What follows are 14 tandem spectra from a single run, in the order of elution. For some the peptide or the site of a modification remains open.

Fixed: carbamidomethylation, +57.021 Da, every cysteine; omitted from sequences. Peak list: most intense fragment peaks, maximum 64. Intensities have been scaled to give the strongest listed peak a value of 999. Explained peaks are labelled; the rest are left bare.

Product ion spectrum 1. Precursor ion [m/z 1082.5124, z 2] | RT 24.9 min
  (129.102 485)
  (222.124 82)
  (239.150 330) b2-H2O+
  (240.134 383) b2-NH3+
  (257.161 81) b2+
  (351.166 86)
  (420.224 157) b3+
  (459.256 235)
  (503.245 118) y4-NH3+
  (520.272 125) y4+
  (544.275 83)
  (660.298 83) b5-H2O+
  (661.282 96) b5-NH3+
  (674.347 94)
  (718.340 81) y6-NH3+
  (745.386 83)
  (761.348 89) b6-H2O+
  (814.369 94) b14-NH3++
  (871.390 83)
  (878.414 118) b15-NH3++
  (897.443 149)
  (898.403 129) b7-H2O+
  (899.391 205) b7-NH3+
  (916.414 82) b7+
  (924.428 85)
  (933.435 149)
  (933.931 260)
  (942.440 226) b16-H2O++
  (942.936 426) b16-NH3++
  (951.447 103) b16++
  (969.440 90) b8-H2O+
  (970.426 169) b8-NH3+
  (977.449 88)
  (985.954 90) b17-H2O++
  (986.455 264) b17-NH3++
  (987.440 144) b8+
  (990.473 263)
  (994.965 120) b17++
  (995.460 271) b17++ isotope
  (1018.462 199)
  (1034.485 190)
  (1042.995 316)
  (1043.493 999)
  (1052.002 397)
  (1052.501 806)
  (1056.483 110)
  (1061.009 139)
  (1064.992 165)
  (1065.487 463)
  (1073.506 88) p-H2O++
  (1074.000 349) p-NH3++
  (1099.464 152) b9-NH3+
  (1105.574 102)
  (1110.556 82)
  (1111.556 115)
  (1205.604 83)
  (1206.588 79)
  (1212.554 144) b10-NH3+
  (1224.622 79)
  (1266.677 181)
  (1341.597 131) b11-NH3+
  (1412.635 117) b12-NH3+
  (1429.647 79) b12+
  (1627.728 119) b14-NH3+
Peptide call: QKYEETHAELEASQKESR(+0.98) - probable, 90%
Matched intensity: 44%; Cleavages seen: 8 of 17; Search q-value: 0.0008; Residues whose order the peaks leave open: Q1-K2, E4-H7, E9-A12, S13-Q14, K15-E16

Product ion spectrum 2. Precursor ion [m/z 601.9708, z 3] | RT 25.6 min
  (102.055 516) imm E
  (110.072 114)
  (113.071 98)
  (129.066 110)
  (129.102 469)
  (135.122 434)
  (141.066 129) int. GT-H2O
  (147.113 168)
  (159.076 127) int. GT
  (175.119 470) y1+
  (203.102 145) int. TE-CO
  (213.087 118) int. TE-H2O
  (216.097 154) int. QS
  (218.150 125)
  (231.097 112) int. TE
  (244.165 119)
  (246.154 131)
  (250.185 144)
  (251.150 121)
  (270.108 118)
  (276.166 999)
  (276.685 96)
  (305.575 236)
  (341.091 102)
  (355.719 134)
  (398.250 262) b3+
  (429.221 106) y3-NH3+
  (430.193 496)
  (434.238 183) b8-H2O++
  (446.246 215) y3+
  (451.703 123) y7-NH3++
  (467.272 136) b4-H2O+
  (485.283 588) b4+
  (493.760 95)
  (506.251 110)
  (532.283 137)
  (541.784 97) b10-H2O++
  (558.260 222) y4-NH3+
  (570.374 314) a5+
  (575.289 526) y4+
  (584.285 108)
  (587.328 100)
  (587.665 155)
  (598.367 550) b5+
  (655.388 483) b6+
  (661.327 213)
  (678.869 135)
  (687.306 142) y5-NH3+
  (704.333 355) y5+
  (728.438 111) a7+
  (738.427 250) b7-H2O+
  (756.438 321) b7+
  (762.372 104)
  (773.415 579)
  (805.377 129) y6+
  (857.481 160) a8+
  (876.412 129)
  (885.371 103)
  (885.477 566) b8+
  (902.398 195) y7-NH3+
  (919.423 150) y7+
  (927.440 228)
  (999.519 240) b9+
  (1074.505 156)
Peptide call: RLQSIGTENTEENR(+0.98)R - favoured, 80% or RLQSIGTENTEENRR(+0.98) - outside chance, 10%
Positional isomers that this scan does not fully resolve.

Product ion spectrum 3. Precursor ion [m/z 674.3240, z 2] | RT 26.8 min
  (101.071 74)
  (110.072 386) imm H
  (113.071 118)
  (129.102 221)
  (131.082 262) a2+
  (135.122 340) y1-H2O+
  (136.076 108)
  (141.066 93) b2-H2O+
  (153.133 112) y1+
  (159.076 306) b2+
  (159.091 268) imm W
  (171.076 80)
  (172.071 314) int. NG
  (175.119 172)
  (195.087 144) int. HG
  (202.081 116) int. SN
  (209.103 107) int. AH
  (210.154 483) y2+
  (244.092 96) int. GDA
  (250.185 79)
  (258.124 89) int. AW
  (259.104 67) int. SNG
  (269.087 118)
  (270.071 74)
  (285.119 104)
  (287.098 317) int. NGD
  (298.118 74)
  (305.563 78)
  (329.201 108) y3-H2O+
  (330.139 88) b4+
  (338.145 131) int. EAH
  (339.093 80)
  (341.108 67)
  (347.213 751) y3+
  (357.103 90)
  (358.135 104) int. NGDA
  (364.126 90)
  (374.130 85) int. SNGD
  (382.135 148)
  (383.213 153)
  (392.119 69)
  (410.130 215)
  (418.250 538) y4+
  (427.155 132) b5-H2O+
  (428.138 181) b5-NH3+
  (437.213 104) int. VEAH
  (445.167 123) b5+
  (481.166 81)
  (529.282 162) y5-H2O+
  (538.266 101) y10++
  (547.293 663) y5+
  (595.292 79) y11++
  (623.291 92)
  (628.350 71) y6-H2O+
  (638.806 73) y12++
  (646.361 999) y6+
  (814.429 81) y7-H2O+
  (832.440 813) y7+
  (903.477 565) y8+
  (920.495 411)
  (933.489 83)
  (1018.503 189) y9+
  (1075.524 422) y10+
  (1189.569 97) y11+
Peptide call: ASNGDAWVEAHGK(+6.02) - secure, 99%
Matched intensity: 78%; Cleavages seen: 12 of 12; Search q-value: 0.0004; Residues whose order the peaks leave open: none

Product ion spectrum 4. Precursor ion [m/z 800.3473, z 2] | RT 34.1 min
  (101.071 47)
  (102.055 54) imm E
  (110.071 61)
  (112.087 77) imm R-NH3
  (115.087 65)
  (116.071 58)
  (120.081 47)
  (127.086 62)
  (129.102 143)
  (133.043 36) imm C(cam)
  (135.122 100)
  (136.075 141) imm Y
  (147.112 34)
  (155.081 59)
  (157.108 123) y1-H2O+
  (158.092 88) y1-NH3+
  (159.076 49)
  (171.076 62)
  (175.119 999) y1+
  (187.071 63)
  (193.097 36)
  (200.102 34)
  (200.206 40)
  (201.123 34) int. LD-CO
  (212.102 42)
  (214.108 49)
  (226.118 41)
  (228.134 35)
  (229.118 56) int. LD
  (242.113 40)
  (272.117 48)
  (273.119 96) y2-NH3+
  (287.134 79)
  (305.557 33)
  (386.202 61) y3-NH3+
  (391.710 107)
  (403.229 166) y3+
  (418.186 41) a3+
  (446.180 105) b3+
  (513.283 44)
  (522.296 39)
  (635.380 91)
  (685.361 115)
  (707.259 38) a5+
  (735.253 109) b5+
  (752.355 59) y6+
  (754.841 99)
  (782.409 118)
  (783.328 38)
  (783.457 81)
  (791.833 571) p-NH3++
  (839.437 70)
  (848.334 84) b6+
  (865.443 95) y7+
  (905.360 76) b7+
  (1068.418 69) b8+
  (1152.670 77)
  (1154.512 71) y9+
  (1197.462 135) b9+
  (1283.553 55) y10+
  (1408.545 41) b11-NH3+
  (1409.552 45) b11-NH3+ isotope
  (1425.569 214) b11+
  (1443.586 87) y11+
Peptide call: RCECEIGYELDR - secure, 99%
Matched intensity: 63%; Cleavages seen: 9 of 11; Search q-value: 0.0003; Residues whose order the peaks leave open: C4-E5, L10-D11

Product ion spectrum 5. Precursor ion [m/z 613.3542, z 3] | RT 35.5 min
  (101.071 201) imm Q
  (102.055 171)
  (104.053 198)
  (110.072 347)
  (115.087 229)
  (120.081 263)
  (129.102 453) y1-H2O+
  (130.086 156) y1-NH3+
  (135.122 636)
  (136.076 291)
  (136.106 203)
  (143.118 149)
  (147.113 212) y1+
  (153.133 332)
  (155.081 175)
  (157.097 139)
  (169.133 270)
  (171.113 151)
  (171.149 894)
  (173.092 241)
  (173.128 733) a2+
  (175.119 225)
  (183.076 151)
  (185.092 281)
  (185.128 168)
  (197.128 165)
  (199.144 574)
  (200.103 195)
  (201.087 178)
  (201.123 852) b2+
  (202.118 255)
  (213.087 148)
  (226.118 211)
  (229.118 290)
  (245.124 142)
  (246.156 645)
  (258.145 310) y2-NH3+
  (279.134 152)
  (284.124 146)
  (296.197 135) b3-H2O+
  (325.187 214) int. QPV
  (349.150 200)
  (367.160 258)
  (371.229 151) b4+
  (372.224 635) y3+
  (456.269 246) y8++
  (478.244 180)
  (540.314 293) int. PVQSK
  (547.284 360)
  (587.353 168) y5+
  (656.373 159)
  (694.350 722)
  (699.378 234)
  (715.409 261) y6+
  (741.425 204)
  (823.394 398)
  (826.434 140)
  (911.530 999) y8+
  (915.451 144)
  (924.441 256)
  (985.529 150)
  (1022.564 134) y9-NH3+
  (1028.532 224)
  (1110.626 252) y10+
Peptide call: LSLGLSR(+0.98)AQPVQSKPQK - probable, 90%
Matched intensity: 34%; Cleavages seen: 8 of 16; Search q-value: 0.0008; Residues whose order the peaks leave open: L1-S2, L3-G4, L5-R7, A8-Q9, P10-V11, S13-K14, P15-Q16

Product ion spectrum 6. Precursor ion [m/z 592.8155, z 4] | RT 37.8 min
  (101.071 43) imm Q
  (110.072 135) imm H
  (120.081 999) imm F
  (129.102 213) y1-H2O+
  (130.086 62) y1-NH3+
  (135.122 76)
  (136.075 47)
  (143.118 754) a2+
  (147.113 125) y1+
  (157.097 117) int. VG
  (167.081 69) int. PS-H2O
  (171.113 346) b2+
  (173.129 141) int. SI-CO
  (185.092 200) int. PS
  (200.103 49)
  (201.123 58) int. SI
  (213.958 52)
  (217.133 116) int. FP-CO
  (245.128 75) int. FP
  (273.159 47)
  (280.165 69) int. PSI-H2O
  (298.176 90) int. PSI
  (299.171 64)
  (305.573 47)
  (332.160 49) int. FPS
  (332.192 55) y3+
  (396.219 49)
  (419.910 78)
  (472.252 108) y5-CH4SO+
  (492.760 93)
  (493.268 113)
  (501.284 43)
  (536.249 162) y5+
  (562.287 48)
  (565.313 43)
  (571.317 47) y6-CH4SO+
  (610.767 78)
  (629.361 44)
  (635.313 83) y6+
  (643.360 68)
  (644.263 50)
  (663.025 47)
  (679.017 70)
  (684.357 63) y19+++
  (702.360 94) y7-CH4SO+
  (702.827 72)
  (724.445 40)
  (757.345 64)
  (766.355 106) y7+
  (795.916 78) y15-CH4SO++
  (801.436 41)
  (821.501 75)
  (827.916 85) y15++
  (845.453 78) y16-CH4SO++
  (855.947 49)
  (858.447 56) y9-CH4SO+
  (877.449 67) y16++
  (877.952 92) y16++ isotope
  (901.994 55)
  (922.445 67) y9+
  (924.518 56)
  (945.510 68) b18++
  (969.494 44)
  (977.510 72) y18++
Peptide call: AVFPSIVGR(+0.98)PRHQGVMVGM(+15.99)GQK - uncertain, 45% or AVFPSIVGRPR(+0.98)HQGVMVGM(+15.99)GQK - outside chance, 35% or AVFPSIVGRPRHQ(+0.98)GVMVGM(+15.99)GQK - outside chance, 5%
Positional isomers that this scan does not fully resolve.

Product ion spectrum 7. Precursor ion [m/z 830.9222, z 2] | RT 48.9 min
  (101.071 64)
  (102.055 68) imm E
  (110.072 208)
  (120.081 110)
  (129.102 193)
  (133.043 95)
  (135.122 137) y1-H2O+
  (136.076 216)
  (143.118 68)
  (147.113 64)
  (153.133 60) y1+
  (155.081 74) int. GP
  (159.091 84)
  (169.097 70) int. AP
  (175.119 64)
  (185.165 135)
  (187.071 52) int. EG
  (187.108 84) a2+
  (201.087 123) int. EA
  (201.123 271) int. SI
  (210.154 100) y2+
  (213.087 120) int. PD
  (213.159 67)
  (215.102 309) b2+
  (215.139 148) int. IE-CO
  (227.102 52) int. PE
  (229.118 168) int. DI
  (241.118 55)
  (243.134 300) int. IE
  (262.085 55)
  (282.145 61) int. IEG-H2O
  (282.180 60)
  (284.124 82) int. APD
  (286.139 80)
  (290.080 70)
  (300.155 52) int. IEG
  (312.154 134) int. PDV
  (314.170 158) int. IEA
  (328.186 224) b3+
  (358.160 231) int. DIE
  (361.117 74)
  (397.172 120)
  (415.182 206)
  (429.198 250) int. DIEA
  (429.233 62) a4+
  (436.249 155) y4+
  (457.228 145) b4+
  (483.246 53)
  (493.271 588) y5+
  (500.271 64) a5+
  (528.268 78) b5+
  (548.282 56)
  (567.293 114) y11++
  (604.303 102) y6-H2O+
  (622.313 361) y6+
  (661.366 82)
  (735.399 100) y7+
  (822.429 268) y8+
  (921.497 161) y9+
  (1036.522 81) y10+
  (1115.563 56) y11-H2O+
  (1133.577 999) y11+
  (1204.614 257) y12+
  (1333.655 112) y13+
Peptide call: VDIEAPDVSIEGPEGK(+6.02) - secure, 99%
Matched intensity: 76%; Cleavages seen: 13 of 15; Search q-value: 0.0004; Residues whose order the peaks leave open: V1-D2, P13-E14

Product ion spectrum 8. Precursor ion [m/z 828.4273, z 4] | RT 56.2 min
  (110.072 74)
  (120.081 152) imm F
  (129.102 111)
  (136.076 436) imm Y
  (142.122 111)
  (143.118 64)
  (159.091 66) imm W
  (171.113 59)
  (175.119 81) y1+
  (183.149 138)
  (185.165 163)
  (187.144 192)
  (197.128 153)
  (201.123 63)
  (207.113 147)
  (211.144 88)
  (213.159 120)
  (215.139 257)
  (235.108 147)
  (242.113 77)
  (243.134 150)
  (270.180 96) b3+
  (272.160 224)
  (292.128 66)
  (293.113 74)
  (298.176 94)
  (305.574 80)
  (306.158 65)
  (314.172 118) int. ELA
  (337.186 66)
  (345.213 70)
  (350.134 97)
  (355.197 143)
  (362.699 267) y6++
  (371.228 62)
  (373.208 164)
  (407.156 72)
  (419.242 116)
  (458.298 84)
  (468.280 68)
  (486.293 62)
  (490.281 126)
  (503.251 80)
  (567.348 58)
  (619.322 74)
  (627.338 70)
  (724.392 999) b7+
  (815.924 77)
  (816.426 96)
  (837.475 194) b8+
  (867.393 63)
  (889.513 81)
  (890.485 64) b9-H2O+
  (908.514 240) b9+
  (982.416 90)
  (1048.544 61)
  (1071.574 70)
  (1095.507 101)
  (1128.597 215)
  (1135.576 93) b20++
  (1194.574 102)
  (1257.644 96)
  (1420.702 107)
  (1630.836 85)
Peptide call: VVAEPVELAQEFRKFDLNSPWEAFPAYR at M+2 - outside chance, 25%

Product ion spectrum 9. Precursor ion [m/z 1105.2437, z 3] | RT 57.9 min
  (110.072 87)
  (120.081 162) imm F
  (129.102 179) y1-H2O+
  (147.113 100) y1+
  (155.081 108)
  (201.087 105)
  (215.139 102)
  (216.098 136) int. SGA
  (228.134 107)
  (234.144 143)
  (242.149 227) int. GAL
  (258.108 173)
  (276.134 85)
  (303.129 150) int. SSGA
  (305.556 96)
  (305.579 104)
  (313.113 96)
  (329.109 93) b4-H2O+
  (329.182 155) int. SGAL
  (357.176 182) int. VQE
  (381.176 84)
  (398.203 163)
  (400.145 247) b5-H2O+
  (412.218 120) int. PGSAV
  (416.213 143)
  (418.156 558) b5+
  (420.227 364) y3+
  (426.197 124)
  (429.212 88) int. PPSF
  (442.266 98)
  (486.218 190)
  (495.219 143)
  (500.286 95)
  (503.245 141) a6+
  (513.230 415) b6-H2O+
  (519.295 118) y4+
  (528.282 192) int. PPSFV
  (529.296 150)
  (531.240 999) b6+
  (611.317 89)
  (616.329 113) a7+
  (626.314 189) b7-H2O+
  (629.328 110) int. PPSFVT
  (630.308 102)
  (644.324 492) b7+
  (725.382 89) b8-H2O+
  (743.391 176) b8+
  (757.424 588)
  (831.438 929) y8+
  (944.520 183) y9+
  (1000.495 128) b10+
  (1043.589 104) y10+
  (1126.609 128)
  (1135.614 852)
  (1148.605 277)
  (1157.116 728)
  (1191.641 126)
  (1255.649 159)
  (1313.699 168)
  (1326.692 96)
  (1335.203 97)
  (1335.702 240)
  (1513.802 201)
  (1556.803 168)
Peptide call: DSSGALIVQEPPSFVTKPGSRDVLPGSAVCLK at M+2 - uncertain, 60% or DSSGALIVQ(+0.98)EPPSFVTKPGSRDVLPGSAVCLK at M+1 - outside chance, 30%
Either deamidation, or the instrument picked a heavier isotope.

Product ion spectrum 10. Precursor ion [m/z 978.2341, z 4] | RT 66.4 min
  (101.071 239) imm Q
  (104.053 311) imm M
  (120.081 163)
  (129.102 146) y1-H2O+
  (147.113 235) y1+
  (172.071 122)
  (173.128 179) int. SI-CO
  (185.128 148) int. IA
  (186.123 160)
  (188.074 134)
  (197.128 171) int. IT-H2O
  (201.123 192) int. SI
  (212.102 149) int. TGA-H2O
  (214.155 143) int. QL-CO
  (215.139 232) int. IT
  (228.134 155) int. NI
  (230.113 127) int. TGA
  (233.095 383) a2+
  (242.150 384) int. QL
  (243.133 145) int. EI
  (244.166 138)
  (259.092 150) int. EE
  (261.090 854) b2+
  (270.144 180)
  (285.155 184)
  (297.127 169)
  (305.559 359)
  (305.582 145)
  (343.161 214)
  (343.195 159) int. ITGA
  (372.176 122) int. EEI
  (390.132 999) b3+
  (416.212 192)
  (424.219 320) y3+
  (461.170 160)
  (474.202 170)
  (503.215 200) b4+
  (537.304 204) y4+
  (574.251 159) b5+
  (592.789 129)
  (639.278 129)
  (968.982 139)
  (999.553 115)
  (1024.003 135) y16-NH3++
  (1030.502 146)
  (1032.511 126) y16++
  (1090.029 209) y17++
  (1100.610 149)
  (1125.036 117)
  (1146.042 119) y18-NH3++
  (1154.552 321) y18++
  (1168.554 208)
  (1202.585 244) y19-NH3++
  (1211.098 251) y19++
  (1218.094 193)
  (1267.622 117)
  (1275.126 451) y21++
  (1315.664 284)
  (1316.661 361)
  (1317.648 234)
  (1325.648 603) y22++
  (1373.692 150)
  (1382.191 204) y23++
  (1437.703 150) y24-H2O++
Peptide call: MEEIARSSIQ(+0.98)ITGALEDQMNQLKQYEHNIINYK at M+1 - uncertain, 50% or MEEIARSSIQITGALEDQMNQLKQYEHNIINYK at M+2 - uncertain, 40%
Either deamidation, or the instrument picked a heavier isotope.

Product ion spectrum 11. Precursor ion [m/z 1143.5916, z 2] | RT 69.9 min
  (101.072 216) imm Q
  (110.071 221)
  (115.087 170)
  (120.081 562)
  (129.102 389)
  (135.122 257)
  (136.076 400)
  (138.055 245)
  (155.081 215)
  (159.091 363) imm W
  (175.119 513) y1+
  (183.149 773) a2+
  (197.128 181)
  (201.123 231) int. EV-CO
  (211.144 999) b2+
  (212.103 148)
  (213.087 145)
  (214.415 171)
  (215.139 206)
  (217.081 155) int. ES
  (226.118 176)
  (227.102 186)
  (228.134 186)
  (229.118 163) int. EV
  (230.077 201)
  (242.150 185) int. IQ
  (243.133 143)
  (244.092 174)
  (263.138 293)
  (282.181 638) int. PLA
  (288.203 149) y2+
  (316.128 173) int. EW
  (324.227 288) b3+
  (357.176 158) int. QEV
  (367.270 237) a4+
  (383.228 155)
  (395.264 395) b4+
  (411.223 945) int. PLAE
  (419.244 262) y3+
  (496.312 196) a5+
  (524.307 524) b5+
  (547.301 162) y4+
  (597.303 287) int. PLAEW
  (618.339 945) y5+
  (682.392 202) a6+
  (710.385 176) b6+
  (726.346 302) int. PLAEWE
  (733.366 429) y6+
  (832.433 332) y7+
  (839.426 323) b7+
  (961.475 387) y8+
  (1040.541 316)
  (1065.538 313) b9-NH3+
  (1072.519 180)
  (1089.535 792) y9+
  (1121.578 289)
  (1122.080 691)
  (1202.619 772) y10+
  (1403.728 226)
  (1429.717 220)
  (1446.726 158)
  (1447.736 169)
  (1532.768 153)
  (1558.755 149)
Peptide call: IPLAEWESRIQEVDAQMLR at M+2 - secure, 98%
Matched intensity: 64%; Cleavages seen: 16 of 18; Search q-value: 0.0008; Residues whose order the peaks leave open: I1-P2, S8-R9

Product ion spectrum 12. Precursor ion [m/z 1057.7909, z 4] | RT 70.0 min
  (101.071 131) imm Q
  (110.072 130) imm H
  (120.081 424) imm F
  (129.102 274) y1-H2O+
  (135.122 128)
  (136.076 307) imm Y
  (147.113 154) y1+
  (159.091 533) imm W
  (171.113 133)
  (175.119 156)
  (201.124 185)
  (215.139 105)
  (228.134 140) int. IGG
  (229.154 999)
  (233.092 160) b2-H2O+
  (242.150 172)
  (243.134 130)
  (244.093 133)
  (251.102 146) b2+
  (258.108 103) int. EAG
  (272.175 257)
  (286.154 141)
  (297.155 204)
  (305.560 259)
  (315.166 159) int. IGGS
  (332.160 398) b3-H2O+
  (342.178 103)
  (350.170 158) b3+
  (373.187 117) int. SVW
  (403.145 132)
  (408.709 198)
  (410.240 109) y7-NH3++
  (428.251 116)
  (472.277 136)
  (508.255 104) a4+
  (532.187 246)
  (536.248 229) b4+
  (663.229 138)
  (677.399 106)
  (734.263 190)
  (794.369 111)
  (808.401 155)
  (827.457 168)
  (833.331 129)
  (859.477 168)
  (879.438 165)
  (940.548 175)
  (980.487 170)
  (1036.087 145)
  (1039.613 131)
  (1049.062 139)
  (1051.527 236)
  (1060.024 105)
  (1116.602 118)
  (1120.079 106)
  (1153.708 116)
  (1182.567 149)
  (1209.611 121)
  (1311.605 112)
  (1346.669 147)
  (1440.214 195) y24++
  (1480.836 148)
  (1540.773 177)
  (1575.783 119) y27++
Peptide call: YSVWIGGSILASLSTFQQMWITKQEYDEAGPSIVHRK at M+2 - uncertain, 55%

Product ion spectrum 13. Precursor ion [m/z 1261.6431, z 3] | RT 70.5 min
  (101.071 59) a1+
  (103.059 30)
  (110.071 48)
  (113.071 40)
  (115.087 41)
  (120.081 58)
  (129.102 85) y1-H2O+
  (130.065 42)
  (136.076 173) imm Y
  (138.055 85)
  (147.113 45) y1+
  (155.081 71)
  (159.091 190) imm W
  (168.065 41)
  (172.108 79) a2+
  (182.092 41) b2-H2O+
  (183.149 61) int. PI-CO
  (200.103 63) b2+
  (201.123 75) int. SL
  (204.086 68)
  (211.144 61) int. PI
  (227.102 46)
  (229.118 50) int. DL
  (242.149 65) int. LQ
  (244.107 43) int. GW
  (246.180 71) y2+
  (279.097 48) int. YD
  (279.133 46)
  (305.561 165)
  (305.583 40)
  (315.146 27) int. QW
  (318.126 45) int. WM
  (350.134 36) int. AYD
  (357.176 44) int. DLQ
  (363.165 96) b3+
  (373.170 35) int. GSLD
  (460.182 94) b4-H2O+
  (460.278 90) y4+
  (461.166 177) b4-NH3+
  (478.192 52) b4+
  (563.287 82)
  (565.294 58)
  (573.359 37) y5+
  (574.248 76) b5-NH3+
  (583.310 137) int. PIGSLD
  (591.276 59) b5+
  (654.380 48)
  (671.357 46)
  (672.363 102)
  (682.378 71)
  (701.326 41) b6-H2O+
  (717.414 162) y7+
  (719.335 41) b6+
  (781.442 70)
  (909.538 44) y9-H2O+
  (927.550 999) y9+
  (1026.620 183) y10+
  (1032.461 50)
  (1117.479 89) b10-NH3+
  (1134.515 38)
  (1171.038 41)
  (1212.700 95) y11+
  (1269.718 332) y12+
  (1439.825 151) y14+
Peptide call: QAYDLQSDNVYKSDLQWMRGIGWVPIGSLDVVK at M+2 - secure, 98%
Matched intensity: 75%; Cleavages seen: 15 of 32; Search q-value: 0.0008; Residues whose order the peaks leave open: Q1-A2, S7-R19, G20-I21, P25-I26, G27-S28, D30-V31

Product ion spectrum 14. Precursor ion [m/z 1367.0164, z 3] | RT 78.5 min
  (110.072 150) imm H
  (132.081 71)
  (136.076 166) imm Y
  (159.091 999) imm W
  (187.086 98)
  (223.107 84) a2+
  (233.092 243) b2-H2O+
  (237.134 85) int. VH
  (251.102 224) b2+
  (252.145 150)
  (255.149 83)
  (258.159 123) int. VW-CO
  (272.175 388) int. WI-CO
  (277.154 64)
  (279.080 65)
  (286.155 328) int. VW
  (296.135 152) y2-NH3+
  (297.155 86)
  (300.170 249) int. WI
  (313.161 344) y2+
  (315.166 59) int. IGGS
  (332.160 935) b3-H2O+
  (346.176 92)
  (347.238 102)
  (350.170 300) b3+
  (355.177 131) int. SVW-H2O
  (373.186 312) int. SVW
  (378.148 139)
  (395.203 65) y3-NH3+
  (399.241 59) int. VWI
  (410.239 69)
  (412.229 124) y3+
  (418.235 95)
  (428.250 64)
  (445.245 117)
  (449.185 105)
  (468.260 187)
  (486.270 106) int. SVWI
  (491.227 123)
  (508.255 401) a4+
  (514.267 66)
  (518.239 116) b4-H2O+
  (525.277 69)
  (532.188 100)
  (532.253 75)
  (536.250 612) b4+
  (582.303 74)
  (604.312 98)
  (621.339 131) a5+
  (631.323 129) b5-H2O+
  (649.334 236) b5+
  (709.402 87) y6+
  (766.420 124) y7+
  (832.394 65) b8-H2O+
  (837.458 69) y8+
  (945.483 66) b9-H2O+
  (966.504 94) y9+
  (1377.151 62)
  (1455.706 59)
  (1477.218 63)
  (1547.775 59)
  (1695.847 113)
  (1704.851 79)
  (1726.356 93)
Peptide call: YSVWIGGSILASLSTFQQMWITKQEYDEAGPSIVHR(+0.98) - uncertain, 40%

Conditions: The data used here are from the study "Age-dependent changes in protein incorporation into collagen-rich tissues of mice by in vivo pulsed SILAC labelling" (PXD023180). Sample origin: Mus musculus. Sample details: treatment: pulsed SILAC heavy lysine diet. Enzyme used for proteolysis: trypsin. Fragmentation method: HCD.